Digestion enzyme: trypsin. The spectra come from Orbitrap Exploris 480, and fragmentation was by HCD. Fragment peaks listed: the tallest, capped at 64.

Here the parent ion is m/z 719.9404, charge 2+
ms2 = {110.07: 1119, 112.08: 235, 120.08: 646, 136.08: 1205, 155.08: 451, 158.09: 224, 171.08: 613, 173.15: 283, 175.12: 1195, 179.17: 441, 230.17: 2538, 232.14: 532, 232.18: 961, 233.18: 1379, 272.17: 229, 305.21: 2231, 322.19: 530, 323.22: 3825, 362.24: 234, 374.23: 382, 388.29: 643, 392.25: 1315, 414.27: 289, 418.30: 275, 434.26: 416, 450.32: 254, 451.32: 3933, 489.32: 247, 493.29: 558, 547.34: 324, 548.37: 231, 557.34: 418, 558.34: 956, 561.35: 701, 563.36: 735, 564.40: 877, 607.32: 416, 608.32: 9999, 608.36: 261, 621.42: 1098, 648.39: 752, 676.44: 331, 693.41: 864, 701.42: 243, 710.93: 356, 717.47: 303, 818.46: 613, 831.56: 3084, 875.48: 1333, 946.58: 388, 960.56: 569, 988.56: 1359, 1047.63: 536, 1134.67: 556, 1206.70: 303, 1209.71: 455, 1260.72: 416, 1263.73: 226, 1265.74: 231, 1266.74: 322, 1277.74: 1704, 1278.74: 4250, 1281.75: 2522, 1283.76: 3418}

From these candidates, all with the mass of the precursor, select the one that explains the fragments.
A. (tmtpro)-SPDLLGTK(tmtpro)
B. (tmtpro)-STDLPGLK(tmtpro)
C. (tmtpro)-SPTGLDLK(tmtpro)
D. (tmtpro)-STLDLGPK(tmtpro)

(tmtpro)-STDLPGLK(tmtpro), candidate B.

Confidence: probable, 95%
Peak labels: tag ion at 305.21 | b1 at 392.25 | y1 at 451.32 | b2 at 493.29 | y2 at 564.40 | b3 at 608.32 | y3 at 621.42 | precursor-H2O²⁺ at 710.93 | b5 at 818.46 | y5 at 831.56 | b6 at 875.48 | y6 at 946.58 | a7 at 960.56 | b7 at 988.56 | y7 at 1047.63